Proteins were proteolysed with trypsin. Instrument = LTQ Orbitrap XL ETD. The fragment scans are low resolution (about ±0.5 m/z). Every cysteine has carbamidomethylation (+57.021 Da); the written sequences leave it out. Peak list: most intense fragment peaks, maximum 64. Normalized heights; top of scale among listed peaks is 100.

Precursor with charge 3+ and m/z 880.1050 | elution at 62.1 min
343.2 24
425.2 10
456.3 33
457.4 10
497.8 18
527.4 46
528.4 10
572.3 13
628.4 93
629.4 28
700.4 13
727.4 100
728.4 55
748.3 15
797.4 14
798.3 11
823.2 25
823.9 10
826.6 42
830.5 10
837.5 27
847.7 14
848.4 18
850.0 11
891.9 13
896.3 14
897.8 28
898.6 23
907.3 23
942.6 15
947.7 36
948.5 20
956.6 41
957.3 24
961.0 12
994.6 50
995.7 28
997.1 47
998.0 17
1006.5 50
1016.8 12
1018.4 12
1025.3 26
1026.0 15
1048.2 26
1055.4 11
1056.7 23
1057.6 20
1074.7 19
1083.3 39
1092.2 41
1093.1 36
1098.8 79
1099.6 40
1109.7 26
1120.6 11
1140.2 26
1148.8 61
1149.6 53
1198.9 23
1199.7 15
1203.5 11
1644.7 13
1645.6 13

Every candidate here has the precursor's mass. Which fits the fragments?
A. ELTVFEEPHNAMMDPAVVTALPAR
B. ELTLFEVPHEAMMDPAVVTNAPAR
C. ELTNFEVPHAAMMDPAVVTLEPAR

Option A. Matched b and y ions stand at 24 for A, 10 for B and 3 for C.

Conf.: 99%
Peak identities: 343.2 = y3, 425.2 = b4-H2O, 456.3 = y4, 457.4 = y4 M+1, 497.8 = y10²⁺, 527.4 = y5, 528.4 = y5 M+1, 572.3 = b5-H2O, 628.4 = y6, 629.4 = y6 M+1, 727.4 = y7, 728.4 = y7 M+1, 823.2 = b14²⁺, 826.6 = y8, 830.5 = b7-H2O, 837.5 = y23³⁺, 847.7 = y16²⁺, 848.4 = b7, 896.3 = y17²⁺, 907.3 = b16²⁺, 947.7 = b17-H2O²⁺, 956.6 = b17²⁺, 961.0 = y18²⁺, 994.6 = y10, 995.7 = y10 M+1, 997.1 = b18-H2O²⁺, 1025.3 = y19²⁺, 1056.7 = b19²⁺, 1092.2 = b20²⁺, 1098.8 = y20²⁺, 1109.7 = y11, 1148.8 = b21²⁺, 1198.9 = y22²⁺, 1644.7 = b14, 1645.6 = b14 M+1